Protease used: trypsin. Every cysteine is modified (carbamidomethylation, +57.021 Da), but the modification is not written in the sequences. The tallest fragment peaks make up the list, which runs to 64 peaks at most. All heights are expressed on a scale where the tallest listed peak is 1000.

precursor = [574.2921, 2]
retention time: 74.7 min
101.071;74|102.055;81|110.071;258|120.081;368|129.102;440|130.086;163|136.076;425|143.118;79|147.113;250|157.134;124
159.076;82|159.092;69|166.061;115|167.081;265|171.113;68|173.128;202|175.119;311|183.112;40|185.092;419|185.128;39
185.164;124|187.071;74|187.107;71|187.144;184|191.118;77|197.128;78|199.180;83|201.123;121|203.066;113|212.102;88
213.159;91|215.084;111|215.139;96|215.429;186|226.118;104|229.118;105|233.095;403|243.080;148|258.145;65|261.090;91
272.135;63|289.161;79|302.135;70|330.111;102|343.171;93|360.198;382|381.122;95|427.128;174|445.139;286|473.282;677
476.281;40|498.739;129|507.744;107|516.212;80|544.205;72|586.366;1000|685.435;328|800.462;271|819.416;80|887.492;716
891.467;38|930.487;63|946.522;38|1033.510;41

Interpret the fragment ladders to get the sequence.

The precursor has m/z 574.2921 and charge 2+, which gives a neutral mass of 1146.570 Da.

From the C-terminus, the y series, with water plus one proton (19.018) as its origin:
y1 175.119: +156.101 = R
y2 289.161: +114.042 = N
y3 360.198: +71.037 = A
y4 473.282: +113.084 = L/I
y5 586.366: +113.084 = L/I
y6 685.435: +99.069 = V
y7 800.462: +115.027 = D
y8 887.492: +87.030 = S
The whole peptide (MH+) lies 260.08 above the last y ion, matching a gap that may be E + M (this step gives no order)

What the steps support is <gap 260.08>SDVLLANR; they leave the rest open. Leu and Ile weigh the same, so both are written L.

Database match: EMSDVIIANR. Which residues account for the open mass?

The gap of 260.08 is EM, calculated 260.083.
The peptide's calculated mass is 1146.570 Da.

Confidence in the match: 99%
Ions assigned: 175.119 (y(1)) | 289.161 (y(2)) | 360.198 (y(3)) | 473.282 (y(4)) | 586.366 (y(5)) | 685.435 (y(6)) | 800.462 (y(7)) | 887.492 (y(8)) | 261.090 (b(2)) | 272.135 (y(2)-NH3) | 343.171 (y(3)-NH3) | 243.080 (b(2)-H2O) | 330.111 (b(3)-H2O) | 445.139 (b(4)-H2O) | 544.205 (b(5)-H2O) | 102.055 (a(1)) | 233.095 (a(2)) | 157.134 (IA-CO internal) | 185.128 (IA internal) | 185.164 (VI-CO internal) | 203.066 (SD internal) | 213.159 (VI internal) | 302.135 (SDV internal)